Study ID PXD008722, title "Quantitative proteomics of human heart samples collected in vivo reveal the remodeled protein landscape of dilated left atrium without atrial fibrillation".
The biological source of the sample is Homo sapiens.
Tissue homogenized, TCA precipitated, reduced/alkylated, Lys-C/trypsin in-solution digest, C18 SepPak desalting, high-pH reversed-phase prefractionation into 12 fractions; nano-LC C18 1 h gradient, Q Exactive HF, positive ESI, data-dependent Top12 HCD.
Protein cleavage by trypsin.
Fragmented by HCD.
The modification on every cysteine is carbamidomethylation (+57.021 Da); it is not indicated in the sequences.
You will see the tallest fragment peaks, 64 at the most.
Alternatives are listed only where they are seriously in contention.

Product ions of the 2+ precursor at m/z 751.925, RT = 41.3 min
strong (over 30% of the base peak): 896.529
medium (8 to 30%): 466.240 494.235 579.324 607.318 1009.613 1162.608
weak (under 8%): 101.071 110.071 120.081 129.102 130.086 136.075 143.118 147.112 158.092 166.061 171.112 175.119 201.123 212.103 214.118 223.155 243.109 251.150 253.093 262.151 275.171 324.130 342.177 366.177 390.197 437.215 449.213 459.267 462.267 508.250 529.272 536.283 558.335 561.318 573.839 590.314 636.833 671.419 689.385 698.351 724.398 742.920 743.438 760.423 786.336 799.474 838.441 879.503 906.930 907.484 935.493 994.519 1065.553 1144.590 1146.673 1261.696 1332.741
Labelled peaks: [(896.529, "y8"), (494.235, "b5"), (607.318, "b6"), (466.240, "a5"), (1009.613, "y9"), (579.324, "a6"), (110.071, "immonium H"), (324.130, "int(ADH)"), (101.071, "immonium Q"), (175.119, "y1"), (1146.673, "y10"), (251.150, "int(HI)"), (223.155, "int(HI-CO)"), (171.112, "b2"), (253.093, "int(DH)"), (143.118, "a2"), (437.215, "int(ADHI)"), (366.177, "int(DHI)"), (879.503, "y8-NH3"), (1332.741, "y12"), (573.839, "y10 2+"), (459.267, "y4"), (799.474, "y7"), (742.920, "parent-H2O 2+"), (558.335, "y5"), (671.419, "y6"), (1261.696, "y11"), (158.092, "y1-NH3")]
What it could be: {"AVADHIPQLVQGVR": 0.99}
Modified residues: none
Formula: C66H111N21O19
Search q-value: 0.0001
Protein match: Talin-2 (TLN2, Q9Y4G6)
Organism: Homo sapiens
Observed mass: 1501.835 Da
Order taken from the database: A1-V2, Q11-V13